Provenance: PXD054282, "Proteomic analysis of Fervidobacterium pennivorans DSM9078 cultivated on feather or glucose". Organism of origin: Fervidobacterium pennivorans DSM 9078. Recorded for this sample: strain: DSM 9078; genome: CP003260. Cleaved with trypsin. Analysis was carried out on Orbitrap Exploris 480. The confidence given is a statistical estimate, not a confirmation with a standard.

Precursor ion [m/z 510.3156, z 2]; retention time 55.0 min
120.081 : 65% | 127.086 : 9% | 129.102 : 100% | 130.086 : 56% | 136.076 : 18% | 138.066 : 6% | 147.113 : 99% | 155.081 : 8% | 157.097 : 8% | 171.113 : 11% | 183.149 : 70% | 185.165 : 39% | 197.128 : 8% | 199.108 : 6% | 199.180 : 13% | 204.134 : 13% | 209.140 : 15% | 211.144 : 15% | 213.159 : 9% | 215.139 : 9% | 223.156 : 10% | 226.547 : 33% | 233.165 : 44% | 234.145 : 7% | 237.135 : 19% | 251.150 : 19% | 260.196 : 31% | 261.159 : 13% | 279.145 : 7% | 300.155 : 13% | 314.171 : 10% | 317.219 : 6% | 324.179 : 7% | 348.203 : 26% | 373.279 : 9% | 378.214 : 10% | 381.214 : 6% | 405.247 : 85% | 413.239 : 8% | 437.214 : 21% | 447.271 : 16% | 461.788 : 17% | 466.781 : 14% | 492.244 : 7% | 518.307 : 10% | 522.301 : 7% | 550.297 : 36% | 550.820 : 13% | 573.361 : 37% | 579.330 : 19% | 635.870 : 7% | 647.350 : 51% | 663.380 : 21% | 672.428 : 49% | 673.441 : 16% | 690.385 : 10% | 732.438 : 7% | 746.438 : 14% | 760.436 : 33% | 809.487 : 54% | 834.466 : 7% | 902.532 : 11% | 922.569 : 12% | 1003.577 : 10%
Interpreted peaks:
129.102: y1-H2O
130.086: y1-NH3
147.113: y1
171.113: internal VA
183.149: a2
209.140: internal HV-CO
211.144: b2
223.156: internal LH-CO
237.135: internal HV
251.150: internal LH
260.196: y2
300.155: internal VAE
314.171: internal AEI
324.179: b6^2
348.203: b3
373.279: y3
405.247: y7^2
413.239: internal VAEI
437.214: internal HVAE
447.271: b4
461.788: y8^2
518.307: b5
573.361: y5
647.350: b6
672.428: y6
732.438: a7
760.436: b7
809.487: y7
922.569: y8
Call: PLHVAEIIK (99%)
Modified residues: none | Theoretical neutral mass: 1018.6175 Da | Mass error: -0.9 ppm | Protein's organism: Fervidobacterium pennivorans | Order not shown by the fragments: none